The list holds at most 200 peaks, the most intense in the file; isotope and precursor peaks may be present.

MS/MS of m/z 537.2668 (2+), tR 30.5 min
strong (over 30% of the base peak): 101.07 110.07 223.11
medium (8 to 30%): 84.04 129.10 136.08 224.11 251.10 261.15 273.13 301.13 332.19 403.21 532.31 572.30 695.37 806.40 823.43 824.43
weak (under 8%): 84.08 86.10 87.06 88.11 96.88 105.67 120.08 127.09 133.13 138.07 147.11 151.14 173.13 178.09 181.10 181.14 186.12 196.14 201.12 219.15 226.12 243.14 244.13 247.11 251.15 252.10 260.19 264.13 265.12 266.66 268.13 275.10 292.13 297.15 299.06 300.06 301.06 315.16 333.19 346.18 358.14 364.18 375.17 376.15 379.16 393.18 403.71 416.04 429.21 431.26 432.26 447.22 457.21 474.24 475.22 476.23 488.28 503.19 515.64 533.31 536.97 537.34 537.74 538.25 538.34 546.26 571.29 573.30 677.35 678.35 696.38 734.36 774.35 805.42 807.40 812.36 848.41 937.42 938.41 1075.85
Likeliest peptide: SYQYTVANK (confidence 0.99)
Modifications: none; Precursor mass error: +0.1 ppm; Intensity explained: 69%; Backbone bonds with an ion: 7 of 8; Protein's organism: Homo sapiens
Marked peaks: a2 (223.11), Q immonium (101.07), y6 (695.37), Y immonium (136.08), y3 (332.19), b2 (251.10), y7 (823.43), y7-NH3 (806.40), y7-H2O++ (403.21), y2 (261.15), y5 (532.31), y1-H2O (129.10), Q-NH3 immonium (84.04), a2 isotope (224.11), y7 isotope (824.43), y4 (431.26), y6 isotope (696.38), y1 (147.11), b3 (379.16), internal YQ (292.13), y7-H2O++ isotope (403.71), y7-NH3 isotope (807.40), internal YT-H2O (247.11), y7-H2O (805.42), N immonium (87.06), y2-NH3 (244.13), K-NH3 immonium (84.08), internal YQ-CO (264.13), internal TV (201.12), internal YTV-H2O (346.18), internal QYT (393.18), y3 isotope (333.19), y6-H2O (677.35), internal YT (265.12), b2 isotope (252.10), y5 isotope (533.31), internal TV-CO (173.13), y3-NH3 (315.16), y6-H2O isotope (678.35), y5++ (266.66), y4 isotope (432.26), internal YTV (364.18), y2-H2O (243.14)

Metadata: organism=Homo sapiens. Experimental condition: strain: HCA2-hTert; material: primary fibroblasts; genotype: ATG5 knockout; treatment: heavy SILAC labeling (13C6 Arg, 13C6 Lys); time: 4 days of labeling; medium: SILAC MEM with 15% dialyzed FBS; setting: confluent quiescent culture; fraction: 6. Fragmented using HCD.